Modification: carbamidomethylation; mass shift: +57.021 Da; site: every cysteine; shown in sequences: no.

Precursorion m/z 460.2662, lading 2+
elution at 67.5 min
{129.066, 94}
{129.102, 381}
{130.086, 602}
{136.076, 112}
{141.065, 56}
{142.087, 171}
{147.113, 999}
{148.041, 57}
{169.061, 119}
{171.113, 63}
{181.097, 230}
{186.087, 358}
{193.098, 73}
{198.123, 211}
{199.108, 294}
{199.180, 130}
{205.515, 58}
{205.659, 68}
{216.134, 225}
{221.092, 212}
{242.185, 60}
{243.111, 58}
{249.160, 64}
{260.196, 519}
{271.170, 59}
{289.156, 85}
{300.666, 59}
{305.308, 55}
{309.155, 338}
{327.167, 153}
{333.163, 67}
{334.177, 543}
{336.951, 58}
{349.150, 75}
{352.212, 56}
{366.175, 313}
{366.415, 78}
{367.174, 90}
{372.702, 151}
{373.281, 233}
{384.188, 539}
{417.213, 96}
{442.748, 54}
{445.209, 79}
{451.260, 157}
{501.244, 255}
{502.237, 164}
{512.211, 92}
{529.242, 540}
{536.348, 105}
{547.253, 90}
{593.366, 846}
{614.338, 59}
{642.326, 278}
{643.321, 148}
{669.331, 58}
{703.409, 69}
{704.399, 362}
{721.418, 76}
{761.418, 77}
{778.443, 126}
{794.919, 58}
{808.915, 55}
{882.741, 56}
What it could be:
- [Formyl]-IGQGYLIK: 90%
Formula: C43H70N10O12; Precursor mass error: +0.4 ppm; Explained intensity: 74%; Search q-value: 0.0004; From protein: Large ribosomal subunit protein uL3 (Rpl3, P27659); Protein positions: 287-294; Organism: Mus musculus; Neutral mass: 918.518 Da; Order taken from the database: none
Peak identities: 129.102 = y1-H2O; 130.086 = y1-NH3; 136.076 = imm(Y); 142.087 = b1; 147.113 = y1; 171.113 = a2; 181.097 = b2-H2O; 186.087 = int. GQ; 193.098 = int. GY-CO; 199.108 = b2; 221.092 = int. GY; 242.185 = y2-H2O; 243.111 = int. GQG; 260.196 = y2; 309.155 = b3-H2O; 327.167 = b3; 334.177 = int. GYL; 349.150 = int. QGY; 366.175 = b4-H2O; 373.281 = y3; 384.188 = b4; 451.260 = p-H2O^2; 529.242 = b5-H2O; 536.348 = y4; 547.253 = b5; 593.366 = y5; 642.326 = b6-H2O; 704.399 = y6-NH3; 721.418 = y6; 761.418 = y7-NH3; 778.443 = y7

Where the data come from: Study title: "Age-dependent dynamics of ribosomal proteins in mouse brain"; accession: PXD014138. The sample derives from Mus musculus. The sample: strain: CD-1 IGS. Digestion of the proteins employed trypsin. Analysis was carried out on Orbitrap Fusion.